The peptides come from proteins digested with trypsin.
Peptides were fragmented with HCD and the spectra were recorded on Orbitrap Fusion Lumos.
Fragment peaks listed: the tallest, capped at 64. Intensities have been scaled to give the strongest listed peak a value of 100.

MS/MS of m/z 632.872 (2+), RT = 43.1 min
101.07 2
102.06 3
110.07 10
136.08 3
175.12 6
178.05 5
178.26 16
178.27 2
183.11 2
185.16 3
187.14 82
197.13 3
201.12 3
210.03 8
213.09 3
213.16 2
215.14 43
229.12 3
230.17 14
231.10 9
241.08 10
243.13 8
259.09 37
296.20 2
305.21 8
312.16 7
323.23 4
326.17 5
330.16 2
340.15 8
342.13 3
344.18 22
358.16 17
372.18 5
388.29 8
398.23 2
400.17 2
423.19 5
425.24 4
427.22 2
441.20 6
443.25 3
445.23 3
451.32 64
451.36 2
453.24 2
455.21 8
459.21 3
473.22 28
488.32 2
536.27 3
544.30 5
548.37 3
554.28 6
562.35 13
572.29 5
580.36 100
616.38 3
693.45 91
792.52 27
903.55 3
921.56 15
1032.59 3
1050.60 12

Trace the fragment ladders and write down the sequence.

At charge 2+, a precursor m/z of 632.872 gives a neutral mass of 1263.729 Da.

y series, reading in from the C-terminus, initial value water plus a proton (19.018):
y1 451.32: +432.30 = K(+304.21)
y2 580.36: +129.04 = E
y3 693.45: +113.09 = L/I
y4 792.52: +99.07 = V
y5 921.56: +129.04 = E
y6 1050.60: +129.04 = E
MH+ minus the last y ion: 214.14 = a gap, perhaps L/I + T

Reading from the N-terminal end, the b series starts at a proton (1.007):
b2 215.14: +214.13 = a gap, perhaps L/I + T
b3 344.18: +129.04 = E
b4 473.22: +129.04 = E
b5 572.29: +99.07 = V
Delta (MH+ - H2O - last b): 674.44 = a stretch of undetermined residues

Sequence with mass gaps: [214.13 Da]EEVLEK[+304.2071]. Each L may be isoleucine.

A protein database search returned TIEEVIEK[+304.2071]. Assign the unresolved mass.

TI accounts for the 214.13 gap (calc. 214.132).
Peptide mass: 1263.725 Da (calculated).

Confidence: 90%
Alternatives: TLEEVLEK[+304.2071], probability 5%
Interpreted peaks for the leading candidate:
  102.06 immonium E
  185.16 int(VI-CO)
  187.14 a2
  197.13 b2-H2O
  201.12 int(EV-CO)
  213.16 int(VI)
  215.14 b2
  229.12 int(EV)
  231.10 int(EE-CO)
  241.08 int(EE-H2O)
  243.13 int(IE)
  259.09 int(EE)
  305.21 tag ion
  326.17 b3-H2O
  340.15 int(EEV-H2O)
  344.18 b3
  358.16 int(EEV)
  372.18 int(IEE)
  445.23 a4
  451.32 y1
  455.21 b4-H2O
  473.22 b4
  544.30 a5
  554.28 b5-H2O
  562.35 y2-H2O
  572.29 b5
  580.36 y2
  693.45 y3
  792.52 y4
  903.55 y5-H2O
  921.56 y5
  1032.59 y6-H2O
  1050.60 y6